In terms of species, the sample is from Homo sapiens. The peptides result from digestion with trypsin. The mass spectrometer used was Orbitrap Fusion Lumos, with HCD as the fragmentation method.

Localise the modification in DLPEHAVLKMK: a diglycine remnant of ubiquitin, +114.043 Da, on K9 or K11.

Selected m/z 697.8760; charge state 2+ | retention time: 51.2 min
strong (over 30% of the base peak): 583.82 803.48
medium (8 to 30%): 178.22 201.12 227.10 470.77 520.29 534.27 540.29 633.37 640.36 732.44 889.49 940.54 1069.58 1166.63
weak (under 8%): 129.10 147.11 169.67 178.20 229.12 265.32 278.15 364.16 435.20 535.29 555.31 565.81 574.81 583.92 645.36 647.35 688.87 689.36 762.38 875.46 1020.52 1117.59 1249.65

The location is K9: DLPEHAVLK(gg)MK. A fit to y1 at 147.11, y2 at 278.15 and b9 at 1117.59 is obtained with K9 and not with K11.

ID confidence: 0.99
Fragment ions: y1-H2O (129.10), y1 (147.11), a2 (201.12), int(PE) (227.10), b2 (229.12), y2 (278.15), int(PEH) (364.16), int(PEHA) (435.20), y7²⁺ (470.77), y3 (520.29), int(PEHAV) (534.27), y8²⁺ (535.29), y9-H2O²⁺ (574.81), y9²⁺ (583.82), y4 (633.37), y10²⁺ (640.36), int(PEHAVL) (647.35), prec-H2O²⁺ (688.87), prec-NH3²⁺ (689.36), y5 (732.44), b7 (762.38), y6 (803.48), b8 (875.46), y7 (940.54), y8 (1069.58), b9 (1117.59), y9 (1166.63)